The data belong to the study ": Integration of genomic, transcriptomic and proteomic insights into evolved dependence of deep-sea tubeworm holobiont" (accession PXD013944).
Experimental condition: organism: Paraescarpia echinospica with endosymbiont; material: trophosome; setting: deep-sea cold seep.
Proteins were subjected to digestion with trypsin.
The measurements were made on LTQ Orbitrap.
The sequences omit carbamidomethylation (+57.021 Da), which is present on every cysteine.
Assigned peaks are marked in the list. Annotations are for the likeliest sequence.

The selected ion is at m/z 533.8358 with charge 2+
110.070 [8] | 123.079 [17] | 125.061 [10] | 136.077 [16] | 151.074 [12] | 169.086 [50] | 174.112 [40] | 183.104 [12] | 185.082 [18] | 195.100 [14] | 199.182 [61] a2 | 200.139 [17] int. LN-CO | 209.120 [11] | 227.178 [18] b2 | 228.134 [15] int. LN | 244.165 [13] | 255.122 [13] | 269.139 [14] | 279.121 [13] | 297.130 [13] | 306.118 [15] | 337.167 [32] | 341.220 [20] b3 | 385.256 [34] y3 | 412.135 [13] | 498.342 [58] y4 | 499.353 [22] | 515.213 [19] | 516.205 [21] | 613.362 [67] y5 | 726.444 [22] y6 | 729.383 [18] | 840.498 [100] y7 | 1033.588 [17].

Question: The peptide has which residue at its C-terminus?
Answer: R, that is, arginine.

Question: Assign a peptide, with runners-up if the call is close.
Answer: LLNIDIPIR
Match probability: 0.99
Alternatives: none found

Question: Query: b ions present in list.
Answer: b2 and b3.

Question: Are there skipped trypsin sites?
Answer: No missed sites.

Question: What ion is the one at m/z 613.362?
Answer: For m/z 613.362, the assignment is y5: the last 5 residues (DIPIR), charge 1+.

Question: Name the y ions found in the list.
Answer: y3, y4, y5, y6 and y7.